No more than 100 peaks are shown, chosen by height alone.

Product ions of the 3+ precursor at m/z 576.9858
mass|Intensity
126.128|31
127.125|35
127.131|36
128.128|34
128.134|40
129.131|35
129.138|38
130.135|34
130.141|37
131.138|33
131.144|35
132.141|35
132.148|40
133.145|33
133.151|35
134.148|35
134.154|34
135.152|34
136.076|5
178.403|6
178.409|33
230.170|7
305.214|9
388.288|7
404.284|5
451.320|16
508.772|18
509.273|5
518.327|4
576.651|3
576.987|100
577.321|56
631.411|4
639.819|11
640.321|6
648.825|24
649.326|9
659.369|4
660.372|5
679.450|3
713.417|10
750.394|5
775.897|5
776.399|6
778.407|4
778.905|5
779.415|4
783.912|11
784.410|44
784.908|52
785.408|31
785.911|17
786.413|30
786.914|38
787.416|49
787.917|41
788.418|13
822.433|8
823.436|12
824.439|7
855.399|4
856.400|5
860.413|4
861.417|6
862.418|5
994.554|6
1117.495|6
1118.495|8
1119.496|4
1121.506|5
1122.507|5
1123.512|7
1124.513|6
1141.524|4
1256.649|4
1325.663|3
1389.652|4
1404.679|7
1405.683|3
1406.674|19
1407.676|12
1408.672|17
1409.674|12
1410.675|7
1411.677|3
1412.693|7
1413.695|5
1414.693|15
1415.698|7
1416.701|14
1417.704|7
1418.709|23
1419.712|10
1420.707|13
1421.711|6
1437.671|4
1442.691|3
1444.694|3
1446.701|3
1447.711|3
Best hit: [+304.2071]-VNLFTDFDK[+304.2071] + a sodium ion in place of a proton (+21.982 Da) (site open) - toss-up, 40%
Interpreted peaks:
mz,ion
126.128,reporter ion
127.125,reporter ion
127.131,reporter ion
128.128,reporter ion
128.134,reporter ion
129.131,reporter ion
129.138,reporter ion
130.135,reporter ion
130.141,reporter ion
131.138,reporter ion
131.144,reporter ion
132.141,reporter ion
132.148,reporter ion
133.145,reporter ion
133.151,reporter ion
134.148,reporter ion
134.154,reporter ion
135.152,reporter ion
305.214,whole tag
404.284,b(1)
451.320,y(1)
518.327,b(2)
576.987,precursor(3+)
577.321,precursor(3+) isotope
631.411,b(3)
713.417,y(3)
1325.663,y(8)

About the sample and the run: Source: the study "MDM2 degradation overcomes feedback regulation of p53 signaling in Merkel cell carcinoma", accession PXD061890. Sample origin: Homo sapiens. For digestion, trypsin was used. The measurements used Orbitrap Fusion Lumos as the mass spectrometer and HCD for fragmentation.